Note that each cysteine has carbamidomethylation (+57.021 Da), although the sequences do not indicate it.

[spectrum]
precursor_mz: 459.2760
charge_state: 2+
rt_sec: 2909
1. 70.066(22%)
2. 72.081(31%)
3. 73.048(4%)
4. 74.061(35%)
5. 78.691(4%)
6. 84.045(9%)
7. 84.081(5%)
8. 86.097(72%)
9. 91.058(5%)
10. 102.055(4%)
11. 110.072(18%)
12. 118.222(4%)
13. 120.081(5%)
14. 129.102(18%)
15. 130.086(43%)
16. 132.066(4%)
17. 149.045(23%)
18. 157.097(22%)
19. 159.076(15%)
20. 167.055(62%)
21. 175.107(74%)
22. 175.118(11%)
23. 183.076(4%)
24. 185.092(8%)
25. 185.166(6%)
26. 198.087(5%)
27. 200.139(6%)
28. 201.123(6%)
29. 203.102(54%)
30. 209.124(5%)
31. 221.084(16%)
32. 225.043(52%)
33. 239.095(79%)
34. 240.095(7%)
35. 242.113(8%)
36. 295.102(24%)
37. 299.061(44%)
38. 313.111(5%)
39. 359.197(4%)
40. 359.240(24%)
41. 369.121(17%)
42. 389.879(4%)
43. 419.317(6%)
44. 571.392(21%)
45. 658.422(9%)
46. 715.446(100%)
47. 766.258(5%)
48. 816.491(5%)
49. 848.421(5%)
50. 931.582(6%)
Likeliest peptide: TTGSIVIAR - secure, 99%
Modified residues: none
Chemical formula: C39H72N12O13
Precursor error: +3.6 ppm
Backbone bonds with an ion: 6 of 8
Measured neutral mass: 916.537 Da
Residues the ladder does not order: I5-V6, I7-A8
Fragment matches:
72.08: Imm-V
74.06: a1
86.10: Imm-L/I
159.08: TG internal
175.11: a2
175.12: y1
185.09: b2-18
201.12: SI internal
203.10: b2
242.11: b3-18
359.24: y3
571.39: y5
658.42: y6
715.45: y7
816.49: y8

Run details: Species: Homo sapiens. Sample details: strain: OVCAR433; material: exosomes from cell culture; health: epithelial ovarian cancer; method: Q Exactive LC-MS/MS. Proteins were digested with trypsin. How were the ions fragmented? By HCD.